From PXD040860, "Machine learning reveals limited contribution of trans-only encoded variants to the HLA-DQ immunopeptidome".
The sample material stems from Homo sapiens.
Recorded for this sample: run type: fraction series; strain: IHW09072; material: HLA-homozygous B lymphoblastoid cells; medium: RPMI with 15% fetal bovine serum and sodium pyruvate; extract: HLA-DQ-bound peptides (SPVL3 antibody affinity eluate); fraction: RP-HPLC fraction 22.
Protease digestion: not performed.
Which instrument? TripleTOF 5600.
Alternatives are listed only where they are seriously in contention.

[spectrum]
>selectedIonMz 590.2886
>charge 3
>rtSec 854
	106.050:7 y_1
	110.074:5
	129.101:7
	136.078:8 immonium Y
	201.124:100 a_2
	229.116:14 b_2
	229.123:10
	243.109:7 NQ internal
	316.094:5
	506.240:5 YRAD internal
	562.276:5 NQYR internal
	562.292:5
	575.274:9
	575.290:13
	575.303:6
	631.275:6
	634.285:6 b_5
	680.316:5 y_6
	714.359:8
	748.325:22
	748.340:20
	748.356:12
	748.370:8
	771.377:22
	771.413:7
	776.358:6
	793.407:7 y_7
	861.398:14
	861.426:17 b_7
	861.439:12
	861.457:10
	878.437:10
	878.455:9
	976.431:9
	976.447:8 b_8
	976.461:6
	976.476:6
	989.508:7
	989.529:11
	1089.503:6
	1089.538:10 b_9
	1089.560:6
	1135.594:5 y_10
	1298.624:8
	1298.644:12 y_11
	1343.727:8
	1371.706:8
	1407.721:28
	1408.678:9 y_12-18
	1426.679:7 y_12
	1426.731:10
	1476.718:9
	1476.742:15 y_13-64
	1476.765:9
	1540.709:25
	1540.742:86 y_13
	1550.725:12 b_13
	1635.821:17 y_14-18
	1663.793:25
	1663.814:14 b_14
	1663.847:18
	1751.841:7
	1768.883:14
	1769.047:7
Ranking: {"DLNQYRADIKEM(+15.99)GLS": "99%"}
PTMs: oxidation on M12; Elemental formula: C74H121N21O27S; Precursor mass error: -1.2 ppm; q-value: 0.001; Organism: Homo sapiens; Residues the ladder does not order: D1-L2, R6-A7, K10-G13